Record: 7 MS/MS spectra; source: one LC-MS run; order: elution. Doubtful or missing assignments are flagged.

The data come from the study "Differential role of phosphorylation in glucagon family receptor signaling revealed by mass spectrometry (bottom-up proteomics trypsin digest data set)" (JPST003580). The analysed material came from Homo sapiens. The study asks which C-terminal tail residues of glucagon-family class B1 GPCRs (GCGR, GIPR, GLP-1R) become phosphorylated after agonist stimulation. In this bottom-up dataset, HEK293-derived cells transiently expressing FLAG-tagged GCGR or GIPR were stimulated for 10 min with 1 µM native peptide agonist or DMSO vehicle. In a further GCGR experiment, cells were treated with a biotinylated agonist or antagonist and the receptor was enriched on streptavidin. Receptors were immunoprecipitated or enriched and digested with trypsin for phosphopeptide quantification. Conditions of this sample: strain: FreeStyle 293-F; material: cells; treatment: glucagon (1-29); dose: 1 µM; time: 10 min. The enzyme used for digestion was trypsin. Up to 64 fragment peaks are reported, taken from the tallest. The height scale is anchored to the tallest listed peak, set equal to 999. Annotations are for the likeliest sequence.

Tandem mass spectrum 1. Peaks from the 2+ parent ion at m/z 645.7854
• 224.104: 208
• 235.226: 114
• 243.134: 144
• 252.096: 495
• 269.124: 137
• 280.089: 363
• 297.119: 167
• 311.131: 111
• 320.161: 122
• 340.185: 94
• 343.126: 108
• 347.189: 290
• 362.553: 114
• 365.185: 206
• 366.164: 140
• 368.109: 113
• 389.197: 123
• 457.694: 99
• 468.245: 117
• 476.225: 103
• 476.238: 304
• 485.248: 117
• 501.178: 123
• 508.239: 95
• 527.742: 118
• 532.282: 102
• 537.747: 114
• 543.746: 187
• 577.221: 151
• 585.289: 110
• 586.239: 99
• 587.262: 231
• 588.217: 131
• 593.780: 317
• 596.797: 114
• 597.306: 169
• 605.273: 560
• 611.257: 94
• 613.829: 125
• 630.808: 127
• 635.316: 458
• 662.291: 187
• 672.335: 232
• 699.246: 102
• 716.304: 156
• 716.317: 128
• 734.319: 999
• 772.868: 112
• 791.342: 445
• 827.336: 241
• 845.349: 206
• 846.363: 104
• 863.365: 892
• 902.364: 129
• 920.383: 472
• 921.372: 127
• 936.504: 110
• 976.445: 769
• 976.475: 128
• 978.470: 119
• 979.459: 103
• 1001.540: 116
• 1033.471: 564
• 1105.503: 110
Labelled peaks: 297.12 -> b(2)-H2O, 347.19 -> y(3), 476.24 -> y(4), 543.75 -> y(9)-H2O 2+, 587.26 -> y(5)-H2O, 605.27 -> y(5), 716.30 -> y(6)-H2O, 734.32 -> y(6), 845.35 -> y(7)-H2O, 863.37 -> y(7), 976.45 -> y(8)
Proposed peptide: [Carbamidomethyl]-EQLEEEEEAK
Estimated probability: 0.65
Lower-ranked matches: E[Carbamidomethyl]QLEEEEEAK 0.05

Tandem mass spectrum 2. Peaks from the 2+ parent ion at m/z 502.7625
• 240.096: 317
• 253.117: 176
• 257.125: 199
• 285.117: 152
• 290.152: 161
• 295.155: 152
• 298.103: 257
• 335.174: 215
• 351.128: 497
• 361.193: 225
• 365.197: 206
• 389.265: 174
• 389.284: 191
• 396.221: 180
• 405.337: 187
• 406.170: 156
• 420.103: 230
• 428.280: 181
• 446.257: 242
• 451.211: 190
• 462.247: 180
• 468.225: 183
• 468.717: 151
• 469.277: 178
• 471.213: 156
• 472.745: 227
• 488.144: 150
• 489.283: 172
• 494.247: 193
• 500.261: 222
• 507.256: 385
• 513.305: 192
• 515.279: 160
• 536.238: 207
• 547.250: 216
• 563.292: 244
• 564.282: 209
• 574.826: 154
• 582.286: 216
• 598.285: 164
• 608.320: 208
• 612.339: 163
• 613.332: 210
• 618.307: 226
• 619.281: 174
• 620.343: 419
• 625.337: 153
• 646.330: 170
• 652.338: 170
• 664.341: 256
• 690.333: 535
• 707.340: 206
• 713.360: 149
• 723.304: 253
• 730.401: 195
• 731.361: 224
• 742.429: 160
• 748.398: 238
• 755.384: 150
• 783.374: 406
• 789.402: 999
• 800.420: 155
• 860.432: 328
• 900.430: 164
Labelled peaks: 240.10 -> b(2)-NH3, 257.13 -> b(2), 335.17 -> y(2), 494.25 -> precursor-NH3 2+, 507.26 -> y(4), 582.29 -> b(5)-NH3, 620.34 -> y(5), 652.34 -> b(6)-H2O, 730.40 -> y(6)-H2O, 748.40 -> y(6)
Proposed peptide: QQQLTAM[Carbamidomethyl]K
Estimated probability: 0.65

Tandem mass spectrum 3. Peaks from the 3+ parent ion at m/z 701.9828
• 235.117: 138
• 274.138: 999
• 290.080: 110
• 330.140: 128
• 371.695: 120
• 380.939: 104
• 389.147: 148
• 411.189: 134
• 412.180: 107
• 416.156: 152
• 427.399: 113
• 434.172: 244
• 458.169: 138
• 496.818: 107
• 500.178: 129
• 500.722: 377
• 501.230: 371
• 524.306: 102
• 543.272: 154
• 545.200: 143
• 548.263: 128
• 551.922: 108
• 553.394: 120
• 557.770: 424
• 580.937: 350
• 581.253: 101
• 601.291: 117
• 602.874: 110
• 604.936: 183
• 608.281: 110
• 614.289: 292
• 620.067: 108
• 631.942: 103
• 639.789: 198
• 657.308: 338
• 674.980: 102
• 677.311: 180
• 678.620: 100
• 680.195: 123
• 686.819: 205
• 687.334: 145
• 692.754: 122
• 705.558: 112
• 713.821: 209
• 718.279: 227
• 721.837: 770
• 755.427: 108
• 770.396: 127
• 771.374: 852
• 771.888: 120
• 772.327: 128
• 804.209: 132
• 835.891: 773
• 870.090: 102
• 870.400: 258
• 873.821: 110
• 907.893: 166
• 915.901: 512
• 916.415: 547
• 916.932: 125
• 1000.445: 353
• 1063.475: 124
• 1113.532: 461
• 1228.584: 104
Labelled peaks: 235.12 -> b(2), 274.14 -> y(3), 290.08 -> internal EC[Carbamidomethyl], 330.14 -> internal NSGA, 389.15 -> internal VEC[Carbamidomethyl], 411.19 -> b(3)-H2O, 416.16 -> y(4)-H2O, 434.17 -> y(4), 458.17 -> internal EC[Carbamidomethyl]PA, 500.72 -> b(8) 2+, 545.20 -> y(5)-H2O, 548.26 -> b(9)-H2O 2+, 614.29 -> b(10) 2+, 657.31 -> b(5), 677.31 -> b(12)-H2O 2+, 721.84 -> b(13) 2+, 770.40 -> b(6), 771.37 -> b(14) 2+, 772.33 -> y(8)-H2O, 835.89 -> b(15) 2+, 915.90 -> b(16) 2+, 1000.45 -> b(8), 1113.53 -> b(9)
Proposed peptide: HPH[Carbamidomethyl]DIIDDINSGAVEC[Carbamidomethyl]PAS
Estimated probability: 0.45
Lower-ranked matches: H[Carbamidomethyl]PHDIIDDINSGAVEC[Carbamidomethyl]PAS 0.15; [Carbamidomethyl]-HPHDIIDDINSGAVEC[Carbamidomethyl]PAS 0.10

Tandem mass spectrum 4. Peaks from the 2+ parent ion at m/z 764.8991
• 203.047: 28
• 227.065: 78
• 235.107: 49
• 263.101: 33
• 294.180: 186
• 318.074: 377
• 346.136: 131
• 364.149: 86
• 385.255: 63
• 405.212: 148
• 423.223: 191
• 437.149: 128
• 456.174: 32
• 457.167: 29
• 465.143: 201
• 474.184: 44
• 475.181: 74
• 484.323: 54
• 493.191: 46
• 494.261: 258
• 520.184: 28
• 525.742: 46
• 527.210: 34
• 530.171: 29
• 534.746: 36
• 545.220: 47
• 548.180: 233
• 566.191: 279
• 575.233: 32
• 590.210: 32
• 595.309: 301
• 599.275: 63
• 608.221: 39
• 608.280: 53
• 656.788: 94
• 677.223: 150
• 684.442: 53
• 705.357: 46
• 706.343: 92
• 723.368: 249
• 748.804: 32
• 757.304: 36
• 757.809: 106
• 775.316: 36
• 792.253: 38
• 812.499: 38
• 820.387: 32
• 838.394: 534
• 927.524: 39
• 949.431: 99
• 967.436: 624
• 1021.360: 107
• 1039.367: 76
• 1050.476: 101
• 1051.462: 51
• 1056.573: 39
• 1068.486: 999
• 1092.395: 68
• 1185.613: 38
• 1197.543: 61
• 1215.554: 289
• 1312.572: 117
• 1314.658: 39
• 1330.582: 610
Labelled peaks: 385.26 -> y(3), 484.32 -> y(4), 684.44 -> y(6), 705.36 -> y(12)-H2O 2+, 812.50 -> y(7), 927.52 -> y(8), 1056.57 -> y(9), 1185.61 -> y(10), 1314.66 -> y(11)
Proposed peptide: TLEEEDQSIVRPL
Estimated probability: 0.85
PTMs: none | Bonds covered: 8 of 12 | Source protein: Nestin (NES, P48681) | Protein positions: 724-736 | Stretches of unproven order: T1-L2, S8-I9, R11-L13

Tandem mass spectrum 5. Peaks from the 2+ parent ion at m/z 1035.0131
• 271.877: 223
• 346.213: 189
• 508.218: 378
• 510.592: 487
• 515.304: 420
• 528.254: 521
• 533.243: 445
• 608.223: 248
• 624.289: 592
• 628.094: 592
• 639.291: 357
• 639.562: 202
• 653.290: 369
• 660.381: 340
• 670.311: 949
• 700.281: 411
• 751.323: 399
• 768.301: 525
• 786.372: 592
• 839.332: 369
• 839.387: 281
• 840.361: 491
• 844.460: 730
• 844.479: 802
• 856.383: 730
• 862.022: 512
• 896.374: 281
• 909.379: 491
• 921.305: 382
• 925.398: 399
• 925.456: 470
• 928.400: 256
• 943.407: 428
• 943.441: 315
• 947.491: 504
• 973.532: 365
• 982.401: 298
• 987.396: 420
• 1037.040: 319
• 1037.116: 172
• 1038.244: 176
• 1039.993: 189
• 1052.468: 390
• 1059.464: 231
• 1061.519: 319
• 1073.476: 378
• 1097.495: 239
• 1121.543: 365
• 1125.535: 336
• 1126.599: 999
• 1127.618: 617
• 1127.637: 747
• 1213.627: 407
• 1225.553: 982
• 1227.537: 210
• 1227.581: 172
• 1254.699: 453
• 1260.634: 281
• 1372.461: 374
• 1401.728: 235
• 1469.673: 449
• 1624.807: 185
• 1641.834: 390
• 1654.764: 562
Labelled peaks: 653.29 -> b(6)-NH3, 660.38 -> y(5), 670.31 -> b(6), 844.46 -> y(7), 856.38 -> b(7), 925.40 -> b(8)-H2O, 1097.50 -> b(10), 1126.60 -> y(10), 1213.63 -> y(11), 1225.55 -> b(11), 1624.81 -> y(14)-NH3, 1641.83 -> y(14)
Proposed peptide: NIAEQNWSPGQPSFLQPR
Estimated probability: 0.55

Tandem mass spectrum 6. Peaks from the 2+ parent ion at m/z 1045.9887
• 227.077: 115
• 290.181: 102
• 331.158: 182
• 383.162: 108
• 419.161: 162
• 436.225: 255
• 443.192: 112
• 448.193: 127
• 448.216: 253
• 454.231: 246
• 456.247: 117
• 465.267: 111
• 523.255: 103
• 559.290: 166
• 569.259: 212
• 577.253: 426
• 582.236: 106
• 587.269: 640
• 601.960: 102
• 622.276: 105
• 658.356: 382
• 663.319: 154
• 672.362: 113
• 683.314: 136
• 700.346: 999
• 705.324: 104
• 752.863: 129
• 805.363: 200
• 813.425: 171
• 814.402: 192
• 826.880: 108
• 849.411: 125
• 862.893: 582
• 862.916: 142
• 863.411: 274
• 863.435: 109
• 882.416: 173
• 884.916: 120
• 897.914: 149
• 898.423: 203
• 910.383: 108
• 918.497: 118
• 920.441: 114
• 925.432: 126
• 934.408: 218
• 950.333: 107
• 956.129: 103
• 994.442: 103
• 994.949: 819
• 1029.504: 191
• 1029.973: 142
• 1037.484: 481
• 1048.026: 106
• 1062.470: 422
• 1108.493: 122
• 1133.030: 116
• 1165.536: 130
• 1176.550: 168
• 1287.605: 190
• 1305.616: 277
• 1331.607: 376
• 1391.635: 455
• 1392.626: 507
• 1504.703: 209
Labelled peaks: 448.22 -> y(3), 569.26 -> b(5)-H2O, 577.25 -> y(4), 587.27 -> b(5), 683.31 -> b(6)-NH3, 700.35 -> b(6), 752.86 -> y(12) 2+, 805.36 -> y(6), 898.42 -> b(8)-H2O, 934.41 -> y(7), 1029.50 -> b(9), 1037.48 -> precursor-NH3 2+, 1062.47 -> y(8), 1391.64 -> y(11), 1392.63 -> y(11) M+1, 1504.70 -> y(12)
Proposed peptide: ELESQISELQEDLESE[Carbamidomethyl]R
Estimated probability: 0.35

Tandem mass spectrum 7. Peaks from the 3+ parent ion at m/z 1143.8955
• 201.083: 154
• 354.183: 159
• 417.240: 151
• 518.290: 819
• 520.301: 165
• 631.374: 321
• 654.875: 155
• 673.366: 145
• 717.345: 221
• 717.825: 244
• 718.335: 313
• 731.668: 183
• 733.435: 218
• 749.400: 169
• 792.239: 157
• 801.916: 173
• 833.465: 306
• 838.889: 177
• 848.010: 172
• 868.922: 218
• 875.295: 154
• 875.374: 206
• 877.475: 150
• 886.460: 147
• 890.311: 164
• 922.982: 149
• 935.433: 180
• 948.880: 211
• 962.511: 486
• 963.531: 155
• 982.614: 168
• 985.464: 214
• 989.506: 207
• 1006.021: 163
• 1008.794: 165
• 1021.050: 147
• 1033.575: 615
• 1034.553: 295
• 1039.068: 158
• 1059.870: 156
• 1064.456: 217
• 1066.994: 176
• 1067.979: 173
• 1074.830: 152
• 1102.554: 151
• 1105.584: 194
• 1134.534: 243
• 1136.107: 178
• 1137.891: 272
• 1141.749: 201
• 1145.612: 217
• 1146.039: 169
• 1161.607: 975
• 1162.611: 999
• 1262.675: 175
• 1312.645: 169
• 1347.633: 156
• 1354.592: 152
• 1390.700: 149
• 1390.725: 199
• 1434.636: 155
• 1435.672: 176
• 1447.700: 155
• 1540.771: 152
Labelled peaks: 417.24 -> y(3), 518.29 -> y(4), 631.37 -> y(5), 833.47 -> y(7), 935.43 -> b(7), 962.51 -> y(8), 1064.46 -> b(8), 1137.89 -> precursor-NH3 3+, 1161.61 -> y(11), 1162.61 -> y(11) M+1, 1434.64 -> b(12)-H2O
Proposed peptide: YWSQQIEESTTVVTTQSAEVGAAETTLTELR selected as M+1
Estimated probability: 0.85
PTMs: none | Bonds covered: 8 of 30 | Source protein: Keratin, type I cytoskeletal 18 (KRT18, P05783) | Protein positions: 270-300 | Stretches of unproven order: Y1-E7, S9-V20, G21-A23, E29-R31